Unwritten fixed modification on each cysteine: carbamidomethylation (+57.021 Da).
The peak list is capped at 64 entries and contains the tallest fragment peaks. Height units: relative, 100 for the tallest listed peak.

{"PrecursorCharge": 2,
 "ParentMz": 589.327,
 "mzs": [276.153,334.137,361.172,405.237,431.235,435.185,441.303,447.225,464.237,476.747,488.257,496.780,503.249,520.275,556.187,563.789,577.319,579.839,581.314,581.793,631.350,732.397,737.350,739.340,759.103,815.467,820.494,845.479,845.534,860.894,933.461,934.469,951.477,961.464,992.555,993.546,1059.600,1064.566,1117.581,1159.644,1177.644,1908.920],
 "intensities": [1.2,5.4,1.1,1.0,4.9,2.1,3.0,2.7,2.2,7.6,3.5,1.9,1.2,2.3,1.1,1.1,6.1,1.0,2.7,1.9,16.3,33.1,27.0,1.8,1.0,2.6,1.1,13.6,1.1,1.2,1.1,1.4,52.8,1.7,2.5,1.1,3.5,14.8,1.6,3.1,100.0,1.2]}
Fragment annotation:
276.153  y2+ +EK
464.237  y4+ +TS
577.319  y5+ +L
737.350  y6+ +C
951.477  y7+ +K(hib)
1064.566  y8+ +I
441.303  b3+ +IIK(hib)
815.467  b6+ +CLT
933.461  y7-H2O+
934.469  y7-NH3+
1177.644  parent+
488.257  int IK(hib)C
Rank 1: IIK(hib)CLTSEK
Estimated confidence: 0.90
Could also be: none in contention
Elemental formula: C51H92N12O17S
Calculated mass: 1176.6424 Da
Share of listed intensity explained: 64%
Cleavages seen: 7 of 8
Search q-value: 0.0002
Protein match: Cytochrome P450 7B1 (Cyp7b1, Q60991)
Location: 243-251
Stretches of unproven order: E8-K9

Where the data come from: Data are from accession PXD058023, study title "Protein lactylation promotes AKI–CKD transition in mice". The sample derives from Mus musculus. Kidney tissue ground in liquid nitrogen and lysed in 8 M urea with deacetylase inhibitors (NAM, TSA). Proteins reduced with DTT, alkylated with iodoacetamide and digested with trypsin. Lactyl-lysine peptides enriched, analysed by LC-MS/MS on a timsTOF Pro. The sample: material: kidney. Digestion was done with trypsin. Recorded on timsTOF Pro. Where isotope peaks gave a fragment's charge, it was converted to its singly charged m/z.